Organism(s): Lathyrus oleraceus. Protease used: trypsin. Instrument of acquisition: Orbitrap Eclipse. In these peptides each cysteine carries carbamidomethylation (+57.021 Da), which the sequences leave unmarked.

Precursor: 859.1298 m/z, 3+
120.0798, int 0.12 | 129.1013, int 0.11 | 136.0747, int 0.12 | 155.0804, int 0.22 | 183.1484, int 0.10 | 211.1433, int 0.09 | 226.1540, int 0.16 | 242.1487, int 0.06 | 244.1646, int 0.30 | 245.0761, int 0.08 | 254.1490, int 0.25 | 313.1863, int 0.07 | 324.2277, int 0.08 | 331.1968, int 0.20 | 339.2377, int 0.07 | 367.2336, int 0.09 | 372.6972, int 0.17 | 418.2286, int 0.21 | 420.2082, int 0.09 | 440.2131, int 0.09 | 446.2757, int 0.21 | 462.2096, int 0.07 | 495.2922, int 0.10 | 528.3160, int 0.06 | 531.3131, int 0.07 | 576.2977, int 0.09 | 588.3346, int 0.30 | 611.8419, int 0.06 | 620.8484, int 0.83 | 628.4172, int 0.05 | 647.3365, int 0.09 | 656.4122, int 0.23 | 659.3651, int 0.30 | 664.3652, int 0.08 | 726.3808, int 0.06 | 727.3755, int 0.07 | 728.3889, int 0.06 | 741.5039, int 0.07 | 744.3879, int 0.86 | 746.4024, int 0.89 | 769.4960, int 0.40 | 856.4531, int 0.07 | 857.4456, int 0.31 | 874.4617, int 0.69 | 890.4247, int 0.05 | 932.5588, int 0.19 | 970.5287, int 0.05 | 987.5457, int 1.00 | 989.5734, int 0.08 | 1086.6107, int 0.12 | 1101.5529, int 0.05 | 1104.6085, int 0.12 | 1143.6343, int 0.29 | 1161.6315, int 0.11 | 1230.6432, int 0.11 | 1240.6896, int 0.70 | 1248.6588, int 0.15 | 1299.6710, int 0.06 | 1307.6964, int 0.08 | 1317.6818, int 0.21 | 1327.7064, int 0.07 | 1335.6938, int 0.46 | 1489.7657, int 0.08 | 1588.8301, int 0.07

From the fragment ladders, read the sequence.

For precursor m/z 859.1298 and charge 3+: neutral mass 2574.368 Da.

Reading from the C-terminal end, the y series starts at water plus a proton (19.018):
y2 244.1646: +225.1468 = perhaps K + P (order unknown)
y3 331.1968: +87.0322 = S
y4 418.2286: +87.0318 = S
y5 531.3131: +113.0845 = L/I
y6 588.3346: +57.0215 = G
y7 659.3651: +71.0305 = A
y8 746.4024: +87.0373 = S
y9 874.4617: +128.0593 = Q
y10 987.5457: +113.0840 = L/I
y11 1086.6107: +99.0650 = V
y12 1143.6343: +57.0236 = G
y13 1240.6896: +97.0553 = P
Delta (MH+ - last y): 1334.69 = residues not identified by this step

b ladder, read from the N-terminal end, beginning with a proton (1.007):
b? 446.2757: +445.2684 = residues not identified by this step
b? 656.4122: +210.1365 = perhaps L/I + P (order unknown)
b? 769.4960: +113.0838 = L/I
b? 932.5588: +163.0628 = Y
b? 989.5734: +57.0146 = G
b? 1104.6085: +115.0351 = D
b? 1161.6315: +57.0230 = G
b? 1248.6588: +87.0273 = S
b? 1335.6938: +87.0350 = S
b? 1489.7657: +154.0719 = perhaps G + P (order unknown)
b? 1588.8301: +99.0644 = V

That gives [445.2684 Da][210.1365 Da]LYGDGSSPGVLQSAGLSS[225.1468 Da]; these steps do not settle the rest. Read L as L or I.

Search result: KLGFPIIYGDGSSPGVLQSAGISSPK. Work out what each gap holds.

KLGF weighs 445.269, for the gap of 445.2684.
PI weighs 210.137, for the gap of 210.1365.
PK weighs 225.148, for the gap of 225.1468.
The peptide's calculated mass is 2574.369 Da.

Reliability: 0.99
Ions assigned:
120.08,Imm-F
129.10,y1-H2O
136.07,Imm-Y
155.08,int(PG)
183.15,int(PI-CO)
211.14,int(PI)
226.15,y2-H2O
242.15,int(LQ)
244.16,y2
254.15,int(PGV)
313.19,y3-H2O
324.23,int(PII)
331.20,y3
367.23,int(PGVL)
418.23,y4
446.28,b4
495.29,b9²⁺
531.31,y5
588.33,y6
611.84,y13-H2O²⁺
620.85,y13²⁺
628.42,a6
656.41,b6
659.37,y7
664.37,y14²⁺
728.39,y8-H2O
741.50,a7
746.40,y8
769.50,b7
856.45,y9-H2O
874.46,y9
932.56,b8
987.55,y10
989.57,b9
1086.61,y11
1104.61,b10
1143.63,y12
1161.63,b11
1230.64,b12-H2O
1240.69,y13
1248.66,b12
1307.70,a13
1317.68,b13-H2O
1335.69,b13
1489.77,b15
1588.83,b16